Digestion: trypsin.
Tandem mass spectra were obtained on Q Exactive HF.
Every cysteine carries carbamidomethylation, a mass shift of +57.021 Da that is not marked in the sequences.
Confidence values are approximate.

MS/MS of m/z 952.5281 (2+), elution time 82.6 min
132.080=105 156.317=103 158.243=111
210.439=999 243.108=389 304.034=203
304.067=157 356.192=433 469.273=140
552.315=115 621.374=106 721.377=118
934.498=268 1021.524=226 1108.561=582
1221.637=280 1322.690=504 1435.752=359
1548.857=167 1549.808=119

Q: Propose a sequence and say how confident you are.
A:
- NQLLLTLSSPSEAIYVR (99%)

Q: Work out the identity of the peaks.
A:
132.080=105 [n/a] 156.317=103 [n/a] 158.243=111 [n/a]
210.439=999 [n/a] 243.108=389 [b2] 304.034=203 [n/a]
304.067=157 [n/a] 356.192=433 [b3] 469.273=140 [b4]
552.315=115 [n/a] 621.374=106 [y5] 721.377=118 [n/a]
934.498=268 [y8] 1021.524=226 [y9] 1108.561=582 [y10]
1221.637=280 [y11] 1322.690=504 [y12] 1435.752=359 [n/a]
1548.857=167 [y14] 1549.808=119 [n/a]